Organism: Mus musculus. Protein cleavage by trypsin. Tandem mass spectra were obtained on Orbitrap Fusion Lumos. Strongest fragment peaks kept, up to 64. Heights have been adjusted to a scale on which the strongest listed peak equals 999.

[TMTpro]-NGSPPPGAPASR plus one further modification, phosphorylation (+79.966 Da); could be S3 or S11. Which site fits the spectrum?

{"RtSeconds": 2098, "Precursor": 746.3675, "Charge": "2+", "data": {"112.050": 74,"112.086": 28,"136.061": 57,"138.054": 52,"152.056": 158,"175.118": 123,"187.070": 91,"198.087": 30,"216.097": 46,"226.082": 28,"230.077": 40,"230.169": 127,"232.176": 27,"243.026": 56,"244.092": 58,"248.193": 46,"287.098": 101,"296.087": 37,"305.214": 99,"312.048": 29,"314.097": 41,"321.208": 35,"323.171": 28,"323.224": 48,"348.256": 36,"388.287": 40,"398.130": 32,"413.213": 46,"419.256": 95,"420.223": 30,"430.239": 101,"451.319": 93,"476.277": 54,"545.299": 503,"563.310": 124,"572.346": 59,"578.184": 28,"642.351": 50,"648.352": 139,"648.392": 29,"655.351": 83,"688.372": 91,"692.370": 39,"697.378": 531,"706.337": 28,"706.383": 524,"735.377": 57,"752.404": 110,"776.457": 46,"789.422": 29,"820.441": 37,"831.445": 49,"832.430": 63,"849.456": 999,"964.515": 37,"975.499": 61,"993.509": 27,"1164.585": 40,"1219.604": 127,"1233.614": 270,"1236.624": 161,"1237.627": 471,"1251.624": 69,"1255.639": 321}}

[TMTpro]-NGS[Phospho]PPPGAPASR, with S3 as the site. On the basis of y4 at 430.239, y8 at 752.404 and y9 at 849.456, the site that fits is S3, not S11.

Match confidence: 99%
Peak assignments: y9 = 849.46, precursor-H3PO4^2 = 697.38, b3-H3PO4 = 545.30, y1 = 175.12, y8 = 752.40, y4 = 430.24, whole tag = 305.21, b1 = 419.26, y7 = 655.35, y9-NH3 = 832.43, y11-H3PO4 = 975.50, y8-NH3 = 735.38, b2 = 476.28, b4-H3PO4 = 642.35, y9-H2O = 831.45, y4-NH3 = 413.21, b8-H3PO4 = 964.52, int. PPPGA = 420.22, int. PPGA = 323.17, Imm-R-NH3 = 112.09